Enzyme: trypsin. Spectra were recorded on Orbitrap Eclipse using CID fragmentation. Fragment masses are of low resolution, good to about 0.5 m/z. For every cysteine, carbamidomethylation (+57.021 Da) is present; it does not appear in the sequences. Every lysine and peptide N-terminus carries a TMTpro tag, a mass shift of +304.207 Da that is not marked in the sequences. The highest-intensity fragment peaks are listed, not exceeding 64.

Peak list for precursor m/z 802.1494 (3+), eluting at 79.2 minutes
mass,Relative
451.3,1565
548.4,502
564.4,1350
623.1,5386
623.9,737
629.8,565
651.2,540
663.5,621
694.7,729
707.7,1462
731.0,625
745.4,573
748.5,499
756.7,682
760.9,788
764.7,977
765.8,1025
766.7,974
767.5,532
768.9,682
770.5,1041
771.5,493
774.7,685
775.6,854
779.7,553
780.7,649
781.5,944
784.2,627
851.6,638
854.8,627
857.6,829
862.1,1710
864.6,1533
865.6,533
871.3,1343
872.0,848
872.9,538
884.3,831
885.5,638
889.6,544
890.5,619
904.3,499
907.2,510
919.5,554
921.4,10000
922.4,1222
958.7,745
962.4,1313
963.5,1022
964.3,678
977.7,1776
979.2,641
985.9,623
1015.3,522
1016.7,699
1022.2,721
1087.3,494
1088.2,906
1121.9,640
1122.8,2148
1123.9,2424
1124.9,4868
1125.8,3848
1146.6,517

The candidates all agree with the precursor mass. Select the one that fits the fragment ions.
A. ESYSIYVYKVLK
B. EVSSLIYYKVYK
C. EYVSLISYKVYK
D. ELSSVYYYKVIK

A, sequence ESYSIYVYKVLK. Looking at matched b and y ions, we get 13 for A, 4 for B, 5 for C and 10 for D.

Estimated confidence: near certain
Peak annotations: 451.3 is y1; 564.4 is y2; 663.5 is y3; 871.3 is b9^2; 884.3 is b5; 921.4 is b10^2; 1146.6 is b7